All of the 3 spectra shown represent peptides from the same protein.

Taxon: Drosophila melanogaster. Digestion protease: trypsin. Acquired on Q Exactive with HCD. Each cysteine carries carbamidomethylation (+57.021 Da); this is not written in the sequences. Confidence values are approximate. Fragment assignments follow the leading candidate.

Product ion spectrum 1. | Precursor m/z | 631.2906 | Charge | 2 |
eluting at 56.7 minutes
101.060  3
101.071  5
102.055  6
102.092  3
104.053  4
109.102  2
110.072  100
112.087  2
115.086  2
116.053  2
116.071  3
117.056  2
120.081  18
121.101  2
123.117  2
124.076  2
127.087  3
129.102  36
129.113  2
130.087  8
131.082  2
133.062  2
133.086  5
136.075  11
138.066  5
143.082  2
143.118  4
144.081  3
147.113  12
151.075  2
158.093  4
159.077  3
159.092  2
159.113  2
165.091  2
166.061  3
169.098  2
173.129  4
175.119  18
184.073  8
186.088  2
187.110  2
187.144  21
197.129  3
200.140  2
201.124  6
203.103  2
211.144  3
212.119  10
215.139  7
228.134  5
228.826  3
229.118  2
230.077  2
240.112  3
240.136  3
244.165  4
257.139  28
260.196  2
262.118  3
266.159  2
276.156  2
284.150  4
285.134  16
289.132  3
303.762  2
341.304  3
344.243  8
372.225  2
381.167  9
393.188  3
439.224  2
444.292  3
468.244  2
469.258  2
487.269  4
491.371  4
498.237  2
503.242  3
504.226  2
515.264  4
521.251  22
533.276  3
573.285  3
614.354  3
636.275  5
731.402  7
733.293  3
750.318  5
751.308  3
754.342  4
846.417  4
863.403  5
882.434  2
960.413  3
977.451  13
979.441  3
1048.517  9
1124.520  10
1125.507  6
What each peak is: 101.071 = Imm-Q, 104.053 = Imm-M, 110.072 = Imm-H, 112.087 = Imm-R-NH3, 120.081 = Imm-F, 129.113 = Imm-R, 158.093 = y1-NH3, 175.119 = y1, 200.140 = int. NI-CO, 228.134 = int. NI, 230.077 = int. ND, 257.139 = a2, 262.118 = int. FN, 285.134 = b2, 289.132 = y2-NH3, 381.167 = b3-H2O, 393.188 = y3, 503.242 = y4-H2O, 504.226 = y4-NH3, 521.251 = y4, 636.275 = y5, 733.293 = y6-NH3, 750.318 = y6, 863.403 = y7, 960.413 = y8-NH3, 977.451 = y8, 1124.520 = y9
Leading candidate: HFNINDQSMR
Assignment confidence: high
Lower-ranked matches: none

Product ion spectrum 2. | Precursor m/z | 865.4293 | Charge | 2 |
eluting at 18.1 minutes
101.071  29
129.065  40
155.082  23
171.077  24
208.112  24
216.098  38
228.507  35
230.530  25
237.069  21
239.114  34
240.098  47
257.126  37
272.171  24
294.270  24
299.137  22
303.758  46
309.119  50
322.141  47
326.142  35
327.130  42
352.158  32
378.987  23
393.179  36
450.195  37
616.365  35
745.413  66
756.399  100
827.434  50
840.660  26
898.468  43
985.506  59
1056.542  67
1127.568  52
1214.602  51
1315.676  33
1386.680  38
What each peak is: 101.071 = a1, 129.065 = int. AG, 216.098 = int. QS, 239.114 = b2-H2O, 240.098 = b2-NH3, 257.126 = b2, 272.171 = y2, 326.142 = b3-H2O, 327.130 = b3-NH3, 756.399 = y8, 827.434 = y9, 898.468 = y10, 985.506 = y11, 1056.542 = y12, 1127.568 = y13, 1214.602 = y14, 1315.676 = y15, 1386.680 = y16
Leading candidate: QQSATSAASAAPAGATSPR
Assignment confidence: high
Lower-ranked matches: none

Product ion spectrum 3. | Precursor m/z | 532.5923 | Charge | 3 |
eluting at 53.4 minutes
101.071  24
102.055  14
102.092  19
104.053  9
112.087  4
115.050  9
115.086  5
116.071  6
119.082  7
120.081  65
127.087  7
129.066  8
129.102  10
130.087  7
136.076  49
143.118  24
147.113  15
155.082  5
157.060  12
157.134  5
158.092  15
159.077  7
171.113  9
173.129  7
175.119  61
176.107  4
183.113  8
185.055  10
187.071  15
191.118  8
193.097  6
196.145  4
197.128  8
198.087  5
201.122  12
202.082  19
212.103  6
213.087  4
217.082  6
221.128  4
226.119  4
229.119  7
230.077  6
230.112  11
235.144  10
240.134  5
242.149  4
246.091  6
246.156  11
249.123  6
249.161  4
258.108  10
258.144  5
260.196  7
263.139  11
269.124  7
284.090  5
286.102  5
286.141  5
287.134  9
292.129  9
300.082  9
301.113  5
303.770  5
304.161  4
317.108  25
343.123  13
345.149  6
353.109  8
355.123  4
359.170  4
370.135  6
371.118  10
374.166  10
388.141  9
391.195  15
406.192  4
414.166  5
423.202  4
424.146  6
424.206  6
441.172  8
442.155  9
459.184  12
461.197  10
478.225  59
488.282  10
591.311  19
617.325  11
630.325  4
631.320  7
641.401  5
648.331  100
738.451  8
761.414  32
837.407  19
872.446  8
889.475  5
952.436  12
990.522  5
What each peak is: 101.071 = Imm-Q, 102.055 = Imm-E, 112.087 = Imm-R-NH3, 120.081 = Imm-F, 143.118 = int. LG-CO, 158.092 = y1-NH3, 159.077 = int. DA-CO, 171.113 = int. LG, 173.129 = int. IS-CO, 175.119 = y1, 183.113 = int. IS-H2O, 185.055 = b2-NH3, 187.071 = int. DA, 201.122 = int. IS, 202.082 = b2, 212.103 = int. TQ-H2O, 217.082 = int. SE, 221.128 = int. FT-CO, 230.077 = int. ND, 230.112 = int. TQ, 240.134 = int. GIS-H2O, 242.149 = int. QL, 249.123 = int. FT, 258.108 = int. DAA, 258.144 = int. GIS, 287.134 = y2-NH3, 300.082 = b3-NH3, 301.113 = int. NDA, 304.161 = y2, 317.108 = b3, 370.135 = b4-H2O, 371.118 = b4-NH3, 374.166 = y3-NH3, 391.195 = y3, 441.172 = b5-H2O, 442.155 = b5-NH3, 459.184 = b5, 461.197 = y4-NH3, 478.225 = y4, 591.311 = y5, 630.325 = y6-H2O, 648.331 = y6, 761.414 = y7, 872.446 = y8-NH3, 889.475 = y8, 990.522 = y9
Leading candidate: SNDAAFTQLGISSER
Assignment confidence: high
Lower-ranked matches: none

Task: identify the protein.
Neuroligin (Nlg2, Q6NR70).

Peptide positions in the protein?
QQSATSAASAAPAGATSPR (121-139), SNDAAFTQLGISSER (760-774), HFNINDQSMR (828-837).

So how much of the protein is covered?
Coverage 4% (44/1248 residues).